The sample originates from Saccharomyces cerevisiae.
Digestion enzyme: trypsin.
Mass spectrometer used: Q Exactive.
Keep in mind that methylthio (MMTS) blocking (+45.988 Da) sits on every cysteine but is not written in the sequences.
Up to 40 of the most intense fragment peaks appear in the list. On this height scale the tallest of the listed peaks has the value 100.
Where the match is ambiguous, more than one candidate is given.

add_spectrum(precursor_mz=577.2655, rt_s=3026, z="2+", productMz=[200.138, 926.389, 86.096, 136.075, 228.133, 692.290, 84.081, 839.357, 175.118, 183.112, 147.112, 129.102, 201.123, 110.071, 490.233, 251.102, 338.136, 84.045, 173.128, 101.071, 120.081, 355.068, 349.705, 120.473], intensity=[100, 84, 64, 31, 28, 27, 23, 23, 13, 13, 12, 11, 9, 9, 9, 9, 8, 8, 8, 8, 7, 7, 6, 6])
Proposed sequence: NISFSDNNSR (99%)
Elemental formula: C46H72N16O19
Theoretical neutral mass: 1152.5160 Da
Matched intensity: 75%
Bonds covered: 5 of 9
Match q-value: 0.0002
Protein's organism: Saccharomyces cerevisiae
Marked peaks:
86.096 immonium L/I
120.081 immonium F
173.128 internal-IS-CO
175.118 y1
183.112 internal-IS-H2O
200.138 a2
201.123 internal-IS
228.133 b2
338.136 y6-NH3 2+
490.233 y4
692.290 y6
839.357 y7
926.389 y8